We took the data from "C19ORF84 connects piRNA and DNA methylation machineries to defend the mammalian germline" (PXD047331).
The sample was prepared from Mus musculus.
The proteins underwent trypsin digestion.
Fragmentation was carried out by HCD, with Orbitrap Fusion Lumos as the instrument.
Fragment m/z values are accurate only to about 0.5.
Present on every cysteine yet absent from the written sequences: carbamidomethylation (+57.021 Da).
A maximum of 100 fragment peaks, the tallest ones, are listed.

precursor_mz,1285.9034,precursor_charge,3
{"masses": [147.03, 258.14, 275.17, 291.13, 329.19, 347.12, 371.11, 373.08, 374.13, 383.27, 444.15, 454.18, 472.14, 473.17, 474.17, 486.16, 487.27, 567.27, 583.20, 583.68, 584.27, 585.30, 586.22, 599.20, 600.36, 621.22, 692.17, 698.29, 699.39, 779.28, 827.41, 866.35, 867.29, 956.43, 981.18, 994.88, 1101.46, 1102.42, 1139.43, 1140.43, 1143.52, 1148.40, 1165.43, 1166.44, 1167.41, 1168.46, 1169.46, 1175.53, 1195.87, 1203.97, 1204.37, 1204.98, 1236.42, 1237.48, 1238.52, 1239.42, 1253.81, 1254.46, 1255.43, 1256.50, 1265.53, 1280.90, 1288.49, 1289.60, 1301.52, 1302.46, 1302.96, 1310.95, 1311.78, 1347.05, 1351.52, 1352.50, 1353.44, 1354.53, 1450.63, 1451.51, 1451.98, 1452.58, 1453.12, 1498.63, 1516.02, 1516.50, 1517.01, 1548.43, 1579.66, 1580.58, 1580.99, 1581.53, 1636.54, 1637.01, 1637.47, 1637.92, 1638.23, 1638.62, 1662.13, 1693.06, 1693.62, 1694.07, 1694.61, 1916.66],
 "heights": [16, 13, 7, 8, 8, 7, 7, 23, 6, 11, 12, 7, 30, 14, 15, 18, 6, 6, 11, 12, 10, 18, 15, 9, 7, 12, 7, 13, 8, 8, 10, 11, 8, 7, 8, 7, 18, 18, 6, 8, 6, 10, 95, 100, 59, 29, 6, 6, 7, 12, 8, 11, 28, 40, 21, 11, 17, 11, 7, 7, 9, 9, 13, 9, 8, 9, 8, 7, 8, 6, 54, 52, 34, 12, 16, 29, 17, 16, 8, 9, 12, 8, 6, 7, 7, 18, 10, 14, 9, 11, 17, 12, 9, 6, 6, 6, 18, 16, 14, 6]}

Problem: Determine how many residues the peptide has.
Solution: Length: 36 residues.

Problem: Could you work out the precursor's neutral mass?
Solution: 3854.688 Da, i.e. (m/z − 1.00728) × 3.

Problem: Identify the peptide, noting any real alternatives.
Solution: VDTGVILEEGELKDDGEDSEM[Oxidation]QVDAPSDSSAM[Oxidation]AQQK (confident)

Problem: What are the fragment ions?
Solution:
  147.03 y1
  275.17 y2
  474.17 y4
  621.22 y5
  692.17 y6
  347.12 y6²⁺
  779.28 y7
  866.35 y8
  1165.43 y11
  583.20 y11²⁺
  1236.42 y12
  1351.52 y13
  1579.66 y29²⁺
  1636.54 y30²⁺
  373.08 b4
  472.14 b5
  585.30 b6
  698.29 b7
  827.41 b8
  956.43 b9
  1498.63 b14
  1139.43 b21²⁺
  1203.97 b22²⁺
  1310.95 b24²⁺
  258.14 y2-NH3
  1148.40 y11-NH3
  454.18 b5-H2O
  567.27 b6-H2O
  444.15 a5
  1237.48 y23²⁺ or b12-H2O
  1450.63 y14 or y27²⁺
  374.13 b4+i
  699.39 b7+i
  867.29 y8+i
  1352.50 y13+i

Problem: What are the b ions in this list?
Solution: b4, b5, b6, b7, b8, b9, b14, b21, b22 and b24.

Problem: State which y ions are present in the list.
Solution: y1, y2, y4, y5, y6, y7, y8, y11, y12, y13, y29 and y30.

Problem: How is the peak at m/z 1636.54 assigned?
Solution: m/z 1636.54: y30²⁺, the last 30 residues (LEEGELKDDGEDSEMQVDAPSDSSAMAQQK), charge 2+.

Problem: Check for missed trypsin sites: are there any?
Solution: The chain stayed uncut after K13, which makes 1.